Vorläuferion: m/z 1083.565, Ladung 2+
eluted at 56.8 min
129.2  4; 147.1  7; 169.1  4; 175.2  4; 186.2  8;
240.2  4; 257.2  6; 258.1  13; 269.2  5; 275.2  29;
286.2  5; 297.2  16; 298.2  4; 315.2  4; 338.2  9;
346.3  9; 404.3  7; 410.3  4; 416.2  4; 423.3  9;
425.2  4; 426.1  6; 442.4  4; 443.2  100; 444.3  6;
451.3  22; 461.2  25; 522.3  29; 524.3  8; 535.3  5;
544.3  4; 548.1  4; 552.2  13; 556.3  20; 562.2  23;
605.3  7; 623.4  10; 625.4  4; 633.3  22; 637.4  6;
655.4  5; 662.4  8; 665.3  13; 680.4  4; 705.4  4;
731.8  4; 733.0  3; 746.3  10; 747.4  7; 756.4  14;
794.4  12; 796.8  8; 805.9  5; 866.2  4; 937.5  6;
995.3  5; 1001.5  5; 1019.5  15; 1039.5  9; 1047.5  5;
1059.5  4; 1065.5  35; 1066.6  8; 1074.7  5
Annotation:
y4+ 443.2
y2+ 275.2
y5+ 556.3
b9-H2O+ 1019.5
y7+ 756.4
y2-NH3+ 258.1
b5+ 552.2
b6+ 665.3
b7+ 794.4
y3+ 346.3
b2+ 186.2
a5+ 524.3
y1+ 147.1
y4-NH3+ 426.1
y4+ isotope 444.3
y2-H2O+ 257.2
prec-H2O++ 1074.7
b3-H2O+ 269.2
b5-NH3+ 535.3
y6+ 655.4
y4-H2O+ 425.2
y1-H2O+ 129.2
b2-NH3+ 169.1
Peptide: GQTQHLEKDEMLTVLPAQK - secure, 99%
PTMs: none | Intensity explained: 46% | Bond coverage: 11 of 18 | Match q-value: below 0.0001 | Taxon: Salmonella phage | Stretches of unproven order: G1-Q2, T3-H5, K8-L12

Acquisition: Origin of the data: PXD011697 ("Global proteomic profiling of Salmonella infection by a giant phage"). Organism: Salmonella phage SPN3US. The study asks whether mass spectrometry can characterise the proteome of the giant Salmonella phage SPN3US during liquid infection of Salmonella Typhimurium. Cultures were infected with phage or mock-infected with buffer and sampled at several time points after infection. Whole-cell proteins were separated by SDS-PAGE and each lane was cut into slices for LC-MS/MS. Experimental condition: material: cells; medium: M9CA medium with glucose. Cleaved with trypsin. Spectra were acquired on Orbitrap Fusion Lumos. Fragments were measured at unit resolution, so match them within 0.5 m/z.